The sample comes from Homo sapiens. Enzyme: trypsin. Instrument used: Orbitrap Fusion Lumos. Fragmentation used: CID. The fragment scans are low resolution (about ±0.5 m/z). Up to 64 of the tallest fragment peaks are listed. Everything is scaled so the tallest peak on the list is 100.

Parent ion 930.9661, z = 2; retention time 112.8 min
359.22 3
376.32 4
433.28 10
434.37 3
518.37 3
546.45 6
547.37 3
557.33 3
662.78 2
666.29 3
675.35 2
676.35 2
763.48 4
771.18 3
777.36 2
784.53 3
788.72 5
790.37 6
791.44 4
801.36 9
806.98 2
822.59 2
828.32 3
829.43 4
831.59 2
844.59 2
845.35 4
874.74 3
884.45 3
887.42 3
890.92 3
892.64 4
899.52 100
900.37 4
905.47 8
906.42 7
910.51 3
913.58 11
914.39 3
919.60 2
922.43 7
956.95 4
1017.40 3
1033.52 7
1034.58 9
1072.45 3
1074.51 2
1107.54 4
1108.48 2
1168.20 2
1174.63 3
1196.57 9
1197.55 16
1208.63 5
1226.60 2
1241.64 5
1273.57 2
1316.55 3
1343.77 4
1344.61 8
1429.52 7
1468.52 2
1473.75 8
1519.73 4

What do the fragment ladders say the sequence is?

With m/z 930.9661 and charge 2+, the precursor has a neutral mass of 1859.918 Da.

With water plus a proton (19.018) as the starting point, the y ladder from the C-terminus reads:
y1 376.32: +357.30 = K(+229.16)
y2 433.28: +56.96 = G
y3 546.45: +113.17 = L/I
y4 675.35: +128.90 = E
y5 790.37: +115.02 = D
y6 905.47: +115.10 = D
y7 1033.52: +128.05 = Q
y8 1196.57: +163.05 = Y
y9 1343.77: +147.20 = F
Taking the last y ion from MH+ leaves 517.15 = a gap that may be C(+57.02) + K(+229.16) (this step gives no order)

b ions, from the N-terminus, starting at a proton (1.007):
b(n) 518.37: +517.36 = a gap that may be C(+57.02) + K(+229.16) (this step gives no order)
b(n) 828.32: +309.95 = a gap that may be F + Y, or M(+15.99) + Y (this step gives no order)

Combined: [517.36]FYQDDELGK[+229.1629]. These steps give only the mass of each gap. L stands for leucine or isoleucine, which have the same mass.

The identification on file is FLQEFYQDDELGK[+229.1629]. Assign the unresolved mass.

Gap 517.36 -> FLQE (517.254)
Its calculated mass is 1859.914 Da, and the precursor gives 1859.918.

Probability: 0.99
Fragment annotation:
359.22 → y1-NH3
376.32 → y1
433.28 → y2
434.37 → y2 isotope
518.37 → b4
546.45 → y3
547.37 → y3 isotope
675.35 → y4
790.37 → y5
801.36 → y11(2+)
828.32 → b6
887.42 → y6-H2O
905.47 → y6
1033.52 → y7
1196.57 → y8
1343.77 → y9
1468.52 → b12-NH3